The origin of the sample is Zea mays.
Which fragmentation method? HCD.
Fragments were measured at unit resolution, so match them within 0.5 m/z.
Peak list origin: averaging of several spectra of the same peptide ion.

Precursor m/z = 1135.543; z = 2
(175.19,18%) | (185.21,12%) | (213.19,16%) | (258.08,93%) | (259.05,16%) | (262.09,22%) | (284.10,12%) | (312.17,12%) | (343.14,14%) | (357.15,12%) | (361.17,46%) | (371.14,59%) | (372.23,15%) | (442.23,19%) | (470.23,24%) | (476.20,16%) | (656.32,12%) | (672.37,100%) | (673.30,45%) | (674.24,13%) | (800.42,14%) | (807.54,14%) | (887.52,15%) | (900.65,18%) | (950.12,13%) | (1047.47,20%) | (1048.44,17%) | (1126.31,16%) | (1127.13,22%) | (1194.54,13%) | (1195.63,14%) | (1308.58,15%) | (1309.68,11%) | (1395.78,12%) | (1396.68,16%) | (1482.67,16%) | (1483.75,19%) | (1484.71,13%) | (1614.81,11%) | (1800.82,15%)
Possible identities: {"SGILVADMSSN[Deamidated]FC[Carbamidomethyl]SKPVDVSR": 0.99}
Modifications: deamidation on N11 and carbamidomethylation on C13
Calculated mass: 2269.0719 Da
Cleavages seen: 15 of 20
Order not fixed by the main ion series: S1-I3, A6-D7, S10-N11, P16-V17
Identified fragments: y1 (175.19) | y2 (262.09) | y3 (361.17) | y4 (476.20) | y6 (672.37) | y7 (800.42) | y8 (887.52) | y9 (1047.47) | y10 (1194.54) | y12 (1396.68) | y13 (1483.75) | y14 (1614.81) | y16 (1800.82) | b3 (258.08) | b4 (371.14) | b5 (470.23) | b7 (656.32) | a5 (442.23) | y3-H2O or a4 (343.14) | precursor-H2O++ (1126.31) | b4 13C (372.23) | y6 13C (673.30) | y9 13C (1048.44) | y13 13C (1484.71)